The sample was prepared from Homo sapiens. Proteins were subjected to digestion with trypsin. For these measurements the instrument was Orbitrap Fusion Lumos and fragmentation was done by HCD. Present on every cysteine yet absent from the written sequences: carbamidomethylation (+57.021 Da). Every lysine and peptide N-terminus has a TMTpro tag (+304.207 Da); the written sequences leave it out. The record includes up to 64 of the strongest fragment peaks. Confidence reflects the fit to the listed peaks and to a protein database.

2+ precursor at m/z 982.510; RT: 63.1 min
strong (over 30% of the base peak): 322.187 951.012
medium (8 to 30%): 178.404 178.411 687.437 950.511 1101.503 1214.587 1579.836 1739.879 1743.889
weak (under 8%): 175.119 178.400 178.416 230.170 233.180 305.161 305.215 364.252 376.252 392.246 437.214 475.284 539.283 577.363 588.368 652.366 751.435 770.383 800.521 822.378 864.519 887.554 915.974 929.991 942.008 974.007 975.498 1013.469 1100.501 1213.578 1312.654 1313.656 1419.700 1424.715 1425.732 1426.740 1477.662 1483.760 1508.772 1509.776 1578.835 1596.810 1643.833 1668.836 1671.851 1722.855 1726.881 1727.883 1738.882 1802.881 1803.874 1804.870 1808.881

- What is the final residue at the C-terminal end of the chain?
  The residue is arginine (R).

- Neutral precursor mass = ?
  1963.005 Da = 2 × (m/z − 1.00728).

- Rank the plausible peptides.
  {"SM(ox)LVISGGEGYIDFR": "high, 99%"}

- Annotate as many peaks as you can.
  y_2 at 322.19 | p-CH4SO²⁺ at 950.51 | b_4-CH4SO at 687.44 | b_1 at 392.25 | y_6 at 770.38 | b_3-CH4SO at 588.37 | y_11 at 1213.58 | y_1 at 175.12 | y_10 at 1100.50 | b_5-CH4SO at 800.52 | b_4 at 751.44 | y_12 at 1312.65 | b_5 at 864.52 | a_1 at 364.25 | b_3 at 652.37 | b_13-CH4SO at 1578.84 | y_9 at 1013.47 | intact tag at 305.22 | y_2-NH3 at 305.16 | b_2-CH4SO at 475.28 | y_13 at 1425.73 | b_6-CH4SO at 887.55 | b_2 at 539.28 | y_14-CH4SO at 1508.77 | y_3 at 437.21